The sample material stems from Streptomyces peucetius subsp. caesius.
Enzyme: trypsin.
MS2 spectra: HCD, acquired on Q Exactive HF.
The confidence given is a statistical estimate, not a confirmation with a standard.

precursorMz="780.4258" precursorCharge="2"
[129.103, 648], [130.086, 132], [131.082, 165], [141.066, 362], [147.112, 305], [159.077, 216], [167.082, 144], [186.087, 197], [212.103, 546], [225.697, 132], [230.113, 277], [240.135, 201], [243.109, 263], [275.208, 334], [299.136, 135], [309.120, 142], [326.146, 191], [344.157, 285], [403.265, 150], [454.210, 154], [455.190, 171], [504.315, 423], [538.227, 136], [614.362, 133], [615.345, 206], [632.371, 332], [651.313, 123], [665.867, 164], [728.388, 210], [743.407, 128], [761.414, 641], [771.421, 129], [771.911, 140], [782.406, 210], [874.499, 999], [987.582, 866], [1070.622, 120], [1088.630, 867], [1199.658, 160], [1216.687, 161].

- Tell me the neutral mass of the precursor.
  Take the m/z, subtract 1.00728, multiply what remains by 2, and you get 1558.837 Da.

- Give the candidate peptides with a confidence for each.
  GTANQTLLEQTQKK (0.99)

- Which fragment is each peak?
  147.112 -> y1 | 275.208 -> y2 | 403.265 -> y3 | 504.315 -> y4 | 632.371 -> y5 | 761.414 -> y6 | 874.499 -> y7 | 987.582 -> y8 | 1088.630 -> y9 | 1216.687 -> y10 | 665.867 -> y11^2 | 159.077 -> b2 | 230.113 -> b3 | 344.157 -> b4 | 129.103 -> y1-18 | 130.086 -> y1-17 | 614.362 -> y5-18 | 615.345 -> y5-17 | 743.407 -> y6-18 | 1070.622 -> y9-18 | 1199.658 -> y10-17 | 141.066 -> b2-18 | 212.103 -> b3-18 | 326.146 -> b4-18 | 455.190 -> b5-17 | 782.406 -> b8-17 | 131.082 -> a2 | 771.421 -> parent-18^2 | 771.911 -> parent-17^2 | 186.087 -> internal AN | 243.109 -> internal NQ

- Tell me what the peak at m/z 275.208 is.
  The m/z 275.208 peak is y2, meaning the last 2 residues (KK), charge 1+.

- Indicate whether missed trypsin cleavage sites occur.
  Yes; the enzyme missed 1, after K13.

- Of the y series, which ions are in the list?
  y1, y2, y3, y4, y5, y6, y7, y8, y9, y10 and y11.

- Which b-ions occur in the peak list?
  b2, b3 and b4.